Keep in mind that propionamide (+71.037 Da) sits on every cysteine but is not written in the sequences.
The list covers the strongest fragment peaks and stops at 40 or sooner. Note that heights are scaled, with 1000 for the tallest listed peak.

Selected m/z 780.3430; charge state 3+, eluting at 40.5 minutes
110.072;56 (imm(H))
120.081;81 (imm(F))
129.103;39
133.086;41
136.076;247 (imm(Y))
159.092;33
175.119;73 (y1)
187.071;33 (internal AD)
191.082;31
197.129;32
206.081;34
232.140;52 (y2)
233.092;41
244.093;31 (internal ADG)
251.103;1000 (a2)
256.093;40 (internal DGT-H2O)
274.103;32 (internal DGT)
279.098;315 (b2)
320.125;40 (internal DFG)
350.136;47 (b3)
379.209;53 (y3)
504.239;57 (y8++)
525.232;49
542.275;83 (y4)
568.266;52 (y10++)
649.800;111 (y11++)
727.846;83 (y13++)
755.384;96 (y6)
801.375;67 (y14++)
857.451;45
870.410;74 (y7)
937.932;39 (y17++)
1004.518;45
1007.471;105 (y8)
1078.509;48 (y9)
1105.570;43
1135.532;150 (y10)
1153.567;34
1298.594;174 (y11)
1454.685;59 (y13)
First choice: DYADGTDFGVYGAHDNVYFGR
Estimated probability: 0.99
Runners-up: none in contention
Molecular formula: C105H139N27O35
Calculated mass: 2337.9927 Da
Cleavages seen: 15 of 20
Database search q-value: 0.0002
Precursor neutral mass: 2338.007 Da

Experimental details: Proteolytic enzyme: trypsin. Which instrument? Q Exactive.